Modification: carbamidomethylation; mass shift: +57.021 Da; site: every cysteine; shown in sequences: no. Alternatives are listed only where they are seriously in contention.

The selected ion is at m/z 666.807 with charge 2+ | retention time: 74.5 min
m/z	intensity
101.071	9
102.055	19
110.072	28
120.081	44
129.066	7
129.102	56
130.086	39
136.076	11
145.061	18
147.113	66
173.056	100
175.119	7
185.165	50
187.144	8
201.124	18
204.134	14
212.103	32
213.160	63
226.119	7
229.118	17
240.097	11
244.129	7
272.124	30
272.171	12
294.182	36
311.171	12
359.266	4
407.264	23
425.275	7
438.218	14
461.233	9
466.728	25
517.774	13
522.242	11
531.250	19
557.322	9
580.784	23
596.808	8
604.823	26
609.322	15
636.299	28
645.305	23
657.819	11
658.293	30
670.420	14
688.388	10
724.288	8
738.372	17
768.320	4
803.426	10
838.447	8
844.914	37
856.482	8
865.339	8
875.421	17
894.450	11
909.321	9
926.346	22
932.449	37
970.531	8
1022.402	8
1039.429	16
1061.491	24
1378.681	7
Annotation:
102.06  imm. E
110.07  imm. H
120.08  imm. F
129.10  y1-H2O
130.09  y1-NH3
145.06  a1
147.11  y1
173.06  b1
201.12  int(VE-CO)
229.12  int(VE)
244.13  a2
272.12  b2
294.18  y2
407.26  y3
438.22  y7++
466.73  y8++
522.24  y9-H2O++
531.25  y9++
580.78  y10++
609.32  y5
658.29  p-NH3++
724.29  b6
738.37  y6
875.42  y7
926.35  b8
932.45  y8
1039.43  b9
1061.49  y9
Leading candidate: (carb)-EVEGHESDLFK, 0.90
PTMs: carbamylation on the N-terminus
Formula: C57H85N15O22
Share of listed intensity explained: 60%
Source protein: Gelsolin-like domain-containing protein (NEMVEDRAFT_v1g243391, A7S7K4)
Position in protein: 127-137
Taxon: Nematostella vectensis
Neutral mass: 1331.599 Da
Residues whose order the peaks leave open: S7-D8

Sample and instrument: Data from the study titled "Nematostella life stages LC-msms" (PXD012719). The sample derives from Nematostella vectensis. Digestion was done with trypsin. Measured on Q Exactive (HCD).